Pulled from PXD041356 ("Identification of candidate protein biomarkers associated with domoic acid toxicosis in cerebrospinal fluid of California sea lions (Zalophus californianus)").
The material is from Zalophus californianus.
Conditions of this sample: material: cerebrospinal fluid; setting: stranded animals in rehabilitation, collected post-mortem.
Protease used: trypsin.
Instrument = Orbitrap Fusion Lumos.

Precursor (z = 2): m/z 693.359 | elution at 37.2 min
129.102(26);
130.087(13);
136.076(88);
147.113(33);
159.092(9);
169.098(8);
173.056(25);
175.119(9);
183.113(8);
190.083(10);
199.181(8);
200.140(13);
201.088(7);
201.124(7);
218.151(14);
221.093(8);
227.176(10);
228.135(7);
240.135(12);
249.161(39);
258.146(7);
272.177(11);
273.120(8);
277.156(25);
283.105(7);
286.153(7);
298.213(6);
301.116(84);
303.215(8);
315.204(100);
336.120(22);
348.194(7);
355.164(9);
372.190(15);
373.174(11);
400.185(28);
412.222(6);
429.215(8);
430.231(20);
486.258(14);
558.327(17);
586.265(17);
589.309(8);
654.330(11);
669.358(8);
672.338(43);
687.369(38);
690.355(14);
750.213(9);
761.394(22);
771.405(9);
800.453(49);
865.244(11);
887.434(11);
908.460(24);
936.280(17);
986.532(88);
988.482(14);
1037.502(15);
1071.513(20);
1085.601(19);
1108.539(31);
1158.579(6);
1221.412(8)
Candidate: GDQVWIEKDPAK, probability 0.99
Mods: none | Molecular formula: C62H96N16O20 | Calculated mass: 1384.6987 Da | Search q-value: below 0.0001 | Organism: Zalophus californianus | Measured neutral mass: 1384.703 Da | Stretches of unproven order: G1-D2
Peak identities: 129.102 y1-H2O, 130.087 y1-NH3, 147.113 y1, 159.092 immonium W, 169.098 int(PA), 173.056 b2, 200.140 y2-H2O, 201.124 y2-NH3, 218.151 y2, 228.135 int(QV), 240.135 int(EK-H2O), 258.146 int(EK), 273.120 a3, 283.105 b3-H2O, 286.153 int(VW), 301.116 b3, 315.204 y3, 355.164 int(EKD-H2O), 372.190 a4, 373.174 int(EKD), 400.185 b4, 412.222 y4-H2O, 429.215 int(WIE), 430.231 y4, 486.258 int(IEKD), 558.327 y5, 586.265 b5, 669.358 y6-H2O, 687.369 y6, 800.453 y7, 986.532 y8, 1071.513 b9, 1085.601 y9
Probably co-isolated: YLAEFATGNDRK (2+), giving 277.156 b2, 303.215 y2, 348.194 b3, 589.309 y5, 690.355 y6, 761.394 y7, 908.460 y8, 1037.502 y9, 1108.539 y10